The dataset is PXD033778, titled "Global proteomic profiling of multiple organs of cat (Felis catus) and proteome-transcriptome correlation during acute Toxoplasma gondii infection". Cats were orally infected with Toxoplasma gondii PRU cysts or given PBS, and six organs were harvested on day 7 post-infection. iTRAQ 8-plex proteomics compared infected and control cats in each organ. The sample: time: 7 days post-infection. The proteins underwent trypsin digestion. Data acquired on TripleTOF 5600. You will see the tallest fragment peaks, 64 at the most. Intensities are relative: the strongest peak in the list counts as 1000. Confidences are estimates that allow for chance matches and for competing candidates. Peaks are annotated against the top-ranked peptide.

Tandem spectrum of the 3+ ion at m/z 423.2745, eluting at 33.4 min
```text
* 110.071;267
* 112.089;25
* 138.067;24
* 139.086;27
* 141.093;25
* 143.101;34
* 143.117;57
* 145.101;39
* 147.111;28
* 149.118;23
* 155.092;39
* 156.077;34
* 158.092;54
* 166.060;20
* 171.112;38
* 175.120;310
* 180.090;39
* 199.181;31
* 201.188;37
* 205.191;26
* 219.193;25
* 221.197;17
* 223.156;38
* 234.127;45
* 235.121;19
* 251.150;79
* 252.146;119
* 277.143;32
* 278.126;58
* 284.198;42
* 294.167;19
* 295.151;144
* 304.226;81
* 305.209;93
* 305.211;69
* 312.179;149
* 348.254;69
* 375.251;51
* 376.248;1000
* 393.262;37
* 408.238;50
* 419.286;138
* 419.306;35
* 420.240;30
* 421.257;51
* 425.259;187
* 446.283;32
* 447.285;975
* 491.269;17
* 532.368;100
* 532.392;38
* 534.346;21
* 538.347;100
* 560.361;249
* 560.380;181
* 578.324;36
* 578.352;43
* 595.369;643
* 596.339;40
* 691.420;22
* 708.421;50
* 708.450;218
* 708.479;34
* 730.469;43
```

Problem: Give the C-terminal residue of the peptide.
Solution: It is arginine (R).

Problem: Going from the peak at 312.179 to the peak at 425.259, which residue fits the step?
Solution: A residue mass of 113.084, that of leucine or isoleucine (L/I), matches the observed gap of 113.080.

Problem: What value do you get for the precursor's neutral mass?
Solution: Neutral mass: 1266.802 Da; formula: (m/z − 1.00728) × 3.

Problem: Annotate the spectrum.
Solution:
110.071 imm H
143.117 LG-CO internal
158.092 y1-NH3
171.112 LG internal
175.120 y1
223.156 LH-CO internal
251.150 LH internal
284.198 LLG internal
294.167 y2-H2O
295.151 y2-NH3
305.211 cleaved tag
312.179 y2
348.254 a1
376.248 b1
408.238 y3-NH3
419.286 a2
421.257 GLLH internal
425.259 y3
447.285 b2
532.368 a3
538.347 y4
560.380 b3
578.352 y5-NH3
595.369 y5
691.420 y6-NH3
708.450 y6
730.469 b5

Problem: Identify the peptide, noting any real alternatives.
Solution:
1. [iTRAQ8plex]-AALLGLLHR 0.99

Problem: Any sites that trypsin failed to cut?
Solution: None were missed.

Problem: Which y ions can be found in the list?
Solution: y1, y2, y3, y4, y5 and y6.

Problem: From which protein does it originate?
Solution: Trifunctional enzyme subunit beta, mitochondrial (HADHB, A0ABI7XL76), residues 117 to 125.

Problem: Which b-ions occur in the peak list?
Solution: b1, b2, b3 and b5.